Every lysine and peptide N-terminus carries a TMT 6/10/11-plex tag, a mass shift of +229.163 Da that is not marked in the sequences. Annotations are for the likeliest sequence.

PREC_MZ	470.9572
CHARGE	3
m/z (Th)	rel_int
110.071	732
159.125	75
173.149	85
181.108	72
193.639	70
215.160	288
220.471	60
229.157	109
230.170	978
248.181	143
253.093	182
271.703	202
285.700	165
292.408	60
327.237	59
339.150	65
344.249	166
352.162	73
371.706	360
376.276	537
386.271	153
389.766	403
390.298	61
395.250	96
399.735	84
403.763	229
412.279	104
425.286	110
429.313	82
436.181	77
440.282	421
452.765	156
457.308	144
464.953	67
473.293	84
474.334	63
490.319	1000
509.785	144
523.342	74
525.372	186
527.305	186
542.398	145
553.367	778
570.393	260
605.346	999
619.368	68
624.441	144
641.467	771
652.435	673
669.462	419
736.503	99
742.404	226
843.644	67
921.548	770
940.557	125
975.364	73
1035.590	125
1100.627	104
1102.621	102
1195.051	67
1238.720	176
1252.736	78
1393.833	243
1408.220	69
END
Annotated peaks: Imm-H (110.071), b1^2 (193.639), b2^2 (229.157), intact tag (230.170), internal-HD (253.093), b3^2 (285.700), internal-VHD (352.162), y4^2 (371.706), y1 (376.276), b1 (386.271), b5-NH3^2 (395.250), b5^2 (403.763), a2 (429.313), b2-NH3 (440.282), b6-NH3^2 (452.765), b2 (457.308), precursor-H2O^3 (464.953), y2-NH3 (473.293), y2 (490.319), b7-NH3^2 (509.785), a3 (542.398), b3-NH3 (553.367), b3 (570.393), y3 (605.346), a4 (641.467), b4-NH3 (652.435), b4 (669.462), y4 (742.404), b6 (921.548), b7 (1035.590)
Likeliest peptide: RAIVHDNK
Certainty: very strong, 99%
Modified residues: only the fixed ones
Molecular formula: C56[13C]8H109N17[15N]2O16
Mass error: -0.8 ppm
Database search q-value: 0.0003
Protein's organism: Canis lupus
Residues whose order the peaks leave open: none

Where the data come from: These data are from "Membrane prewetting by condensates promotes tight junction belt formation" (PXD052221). The specimen is from Canis lupus familiaris. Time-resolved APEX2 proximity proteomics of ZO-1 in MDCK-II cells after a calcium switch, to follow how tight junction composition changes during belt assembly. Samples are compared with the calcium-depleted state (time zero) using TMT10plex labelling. Sample details: strain: MDCK-II. Proteolysis was carried out with trypsin. Spectrometer: Orbitrap Fusion Lumos.